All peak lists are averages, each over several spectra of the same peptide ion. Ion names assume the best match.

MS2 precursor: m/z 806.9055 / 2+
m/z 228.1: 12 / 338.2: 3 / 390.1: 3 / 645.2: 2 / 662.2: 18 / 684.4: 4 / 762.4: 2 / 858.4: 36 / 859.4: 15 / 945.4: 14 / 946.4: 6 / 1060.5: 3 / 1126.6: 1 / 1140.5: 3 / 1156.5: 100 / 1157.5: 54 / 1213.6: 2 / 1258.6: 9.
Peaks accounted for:
| m/z | ion |
|---|---|
| 228.1 | b2 |
| 338.2 | b3-H2O |
| 390.1 | y4 |
| 645.2 | y8-NH3 |
| 662.2 | y8 |
| 684.4 | y15-H2O++ |
| 858.4 | y10 |
| 859.4 | y10 M+1 |
| 945.4 | y11 |
| 946.4 | y11 M+1 |
| 1156.5 | y13 |
| 1157.5 | y13 M+1 |
Best hit: LNQTPNSPVAGGSSAGR
Confidence in the match: very likely, 90%
Next best: none in contention
Theoretical neutral mass: 1611.7965 Da
Residues whose order the peaks leave open: L1-N2, Q3-T4, P5-N6, P8-V9, A10-S13, S14-R17

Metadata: The sample derives from Zea mays. Which fragmentation method? HCD. Fragments were measured at unit resolution, so match them within 0.5 m/z.